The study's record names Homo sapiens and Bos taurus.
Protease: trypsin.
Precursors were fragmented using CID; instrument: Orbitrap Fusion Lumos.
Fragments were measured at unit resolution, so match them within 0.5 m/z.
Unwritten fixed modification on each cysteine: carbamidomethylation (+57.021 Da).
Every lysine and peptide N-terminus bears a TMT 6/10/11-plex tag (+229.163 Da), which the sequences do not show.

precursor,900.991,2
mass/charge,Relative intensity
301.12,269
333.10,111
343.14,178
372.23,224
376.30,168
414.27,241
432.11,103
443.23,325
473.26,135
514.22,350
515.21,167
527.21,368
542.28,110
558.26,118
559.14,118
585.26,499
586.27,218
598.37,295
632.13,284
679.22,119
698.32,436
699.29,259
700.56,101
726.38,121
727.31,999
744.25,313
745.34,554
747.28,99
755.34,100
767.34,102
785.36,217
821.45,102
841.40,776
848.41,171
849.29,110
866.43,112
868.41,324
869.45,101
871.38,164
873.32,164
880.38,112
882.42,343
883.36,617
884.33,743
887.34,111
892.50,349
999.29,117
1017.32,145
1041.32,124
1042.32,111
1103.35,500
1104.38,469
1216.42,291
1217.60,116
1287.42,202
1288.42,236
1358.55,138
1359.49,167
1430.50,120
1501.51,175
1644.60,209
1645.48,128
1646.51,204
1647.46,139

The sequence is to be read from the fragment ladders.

The precursor at m/z 900.991, charge 2+, has a neutral mass of 1799.967 Da.

Start at 19.018 (water plus a proton) and follow the y series from the C-terminus:
y? 432.11: +413.09 = residues not identified by this step
y? 632.13: +200.02 = possibly A + E, or L/I + S, or T + V (order not shown)
y? 1103.35: +471.22 = possibly K(+229.16) + N (order not shown)
y? 1216.42: +113.07 = L/I
y? 1358.55: +142.13 = tentatively A + A
From the end of the y ladder to the whole peptide (MH+): 442.42 = possibly G + R, or N + V, after taking off the terminal +229.16 (order not shown)

b ladder (N-terminus first), start = proton (1.007):
b1 301.12: +300.11 = A with the terminal +229.16
b2 372.23: +71.11 = A
b3 443.23: +71.00 = A
b4 514.22: +70.99 = A
b5 585.26: +71.04 = A
b6 698.32: +113.06 = L/I
b7 785.36: +87.04 = S

Across the two ladders, b 785.36 to the complement of y 632.13: 384.49 = residues not identified by this step

The steps fix AAAAALS[384.49][200.02][413.09], where a mass stands for residues that they leave open. I and L are not distinguished.

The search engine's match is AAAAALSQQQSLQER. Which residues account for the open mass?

384.49: QQQ, 384.176 by calculation
200.02: SL, 200.116 by calculation
413.09: QER, 413.202 by calculation
Its calculated mass is 1799.969 Da, and the precursor gives 1799.967.

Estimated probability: 99%
Assignments: 301.12 -> b1+ | 372.23 -> b2+ | 432.11 -> y3+ | 443.23 -> b3+ | 514.22 -> b4+ | 527.21 -> y4-H2O+ | 585.26 -> b5+ | 586.27 -> b5+ isotope | 632.13 -> y5+ | 698.32 -> b6+ | 699.29 -> b6+ isotope | 767.34 -> b7-H2O+ | 785.36 -> b7+ | 871.38 -> y7-NH3+ | 1103.35 -> y9+ | 1216.42 -> y10+ | 1217.60 -> y10+ isotope | 1358.55 -> y12+